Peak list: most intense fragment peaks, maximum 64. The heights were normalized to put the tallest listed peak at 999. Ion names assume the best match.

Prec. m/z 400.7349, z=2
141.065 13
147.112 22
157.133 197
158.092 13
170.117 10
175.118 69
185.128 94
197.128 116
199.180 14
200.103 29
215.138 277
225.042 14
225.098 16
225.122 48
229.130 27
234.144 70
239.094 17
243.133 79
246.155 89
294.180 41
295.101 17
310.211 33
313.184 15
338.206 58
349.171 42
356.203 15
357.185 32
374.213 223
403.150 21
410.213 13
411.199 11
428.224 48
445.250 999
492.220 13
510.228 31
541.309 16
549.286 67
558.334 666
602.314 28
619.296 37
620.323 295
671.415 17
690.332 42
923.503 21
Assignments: 157.133 = int. IA-CO; 158.092 = y1-NH3; 175.118 = y1; 185.128 = int. IA; 200.103 = int. AQ; 215.138 = a2; 225.122 = b2-H2O; 229.130 = y2-NH3; 243.133 = b2; 246.155 = y2; 313.184 = int. IAQ; 338.206 = b3-H2O; 356.203 = y3-H2O; 357.185 = y3-NH3; 374.213 = y3; 428.224 = y4-NH3; 445.250 = y4; 541.309 = y5-NH3; 558.334 = y5; 671.415 = y6
First choice: ELIAQAR
Match confidence: 99%
PTMs: none; Molecular formula: C34H61N11O11; Calculated monoisotopic mass: 799.4552 Da; Intensity explained: 75%; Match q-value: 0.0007; Protein: Laminin subunit alpha-5 (LAMA5, O15230); Location: 2721-2727

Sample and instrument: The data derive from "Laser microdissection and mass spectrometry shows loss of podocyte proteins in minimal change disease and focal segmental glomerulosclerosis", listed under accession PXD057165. Species: Homo sapiens. FFPE kidney sections on PEN slides, deparaffinized; glomeruli laser-microdissected; proteins extracted by heating at 98°C in Tris/zwittergent, reduced with TCEP, alkylated with iodoacetamide, digested with trypsin/LysC; label-free LC-MS/MS on Q Exactive. enzyme=trypsin. Note that the instrument was Q Exactive.